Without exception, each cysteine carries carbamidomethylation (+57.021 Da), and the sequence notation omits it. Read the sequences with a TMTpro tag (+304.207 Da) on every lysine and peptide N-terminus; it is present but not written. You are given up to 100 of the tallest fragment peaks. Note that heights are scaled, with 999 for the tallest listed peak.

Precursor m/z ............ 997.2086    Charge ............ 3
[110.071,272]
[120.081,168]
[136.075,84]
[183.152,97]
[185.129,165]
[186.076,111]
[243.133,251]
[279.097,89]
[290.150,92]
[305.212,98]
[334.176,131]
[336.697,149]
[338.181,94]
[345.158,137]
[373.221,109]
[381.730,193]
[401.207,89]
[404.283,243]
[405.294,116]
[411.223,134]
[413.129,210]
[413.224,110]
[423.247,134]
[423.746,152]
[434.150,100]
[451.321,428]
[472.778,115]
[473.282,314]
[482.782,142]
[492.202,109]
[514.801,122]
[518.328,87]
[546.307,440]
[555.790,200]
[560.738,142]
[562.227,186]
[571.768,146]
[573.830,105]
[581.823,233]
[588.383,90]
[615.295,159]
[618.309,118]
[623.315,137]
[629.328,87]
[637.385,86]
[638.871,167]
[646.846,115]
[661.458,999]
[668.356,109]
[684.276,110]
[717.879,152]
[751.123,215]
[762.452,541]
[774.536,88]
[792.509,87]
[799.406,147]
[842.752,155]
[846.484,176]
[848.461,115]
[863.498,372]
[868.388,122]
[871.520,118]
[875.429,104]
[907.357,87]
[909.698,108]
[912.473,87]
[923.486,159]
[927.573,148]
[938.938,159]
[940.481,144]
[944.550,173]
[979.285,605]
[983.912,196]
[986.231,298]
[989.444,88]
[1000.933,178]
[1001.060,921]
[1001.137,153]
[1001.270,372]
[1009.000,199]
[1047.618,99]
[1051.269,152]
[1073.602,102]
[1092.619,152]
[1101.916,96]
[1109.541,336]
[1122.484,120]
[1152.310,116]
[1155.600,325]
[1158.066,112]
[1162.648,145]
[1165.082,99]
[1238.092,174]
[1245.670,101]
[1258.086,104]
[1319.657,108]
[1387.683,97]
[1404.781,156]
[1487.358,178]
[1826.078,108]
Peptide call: VNLMTVEALEEGDYFEAIPLK (0.90)
Chemical formula: C124[13C]14H219N25[15N]4O41S; Theoretical neutral mass: 2988.6015 Da; Precursor error: +0.8 ppm; Bonds covered: 9 of 20; Source protein: Calmin (CLMN, Q96JQ2); Position in protein: 542-562; Protein's organism: Homo sapiens; Precursor neutral mass: 2988.604 Da
Labelled peaks: y_3 661.458 | b_4 762.452 | y_1 451.321 | b_5 863.498 | b_1 404.283 | b_6-H2O 944.550 | imm F 120.081 | b_10 1404.781 | b_8 1162.648 | internal-EAIP 411.223 | b_7-H2O 1073.602 | whole tag 305.212 | internal-TVEA 401.207 | y_4 774.536 | b_2 518.328 | imm Y 136.075

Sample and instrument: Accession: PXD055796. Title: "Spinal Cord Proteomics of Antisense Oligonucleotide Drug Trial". Organism(s): Homo sapiens. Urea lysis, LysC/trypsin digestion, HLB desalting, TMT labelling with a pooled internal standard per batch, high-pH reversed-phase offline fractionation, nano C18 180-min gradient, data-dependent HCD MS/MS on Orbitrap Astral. Recorded for this sample: run type: fraction series; material: spinal cord tissue; extract: high-pH reversed-phase peptide fraction; fraction: 87. Peptides were generated by digestion with trypsin. Instrument = Orbitrap Astral; fragmentation = HCD.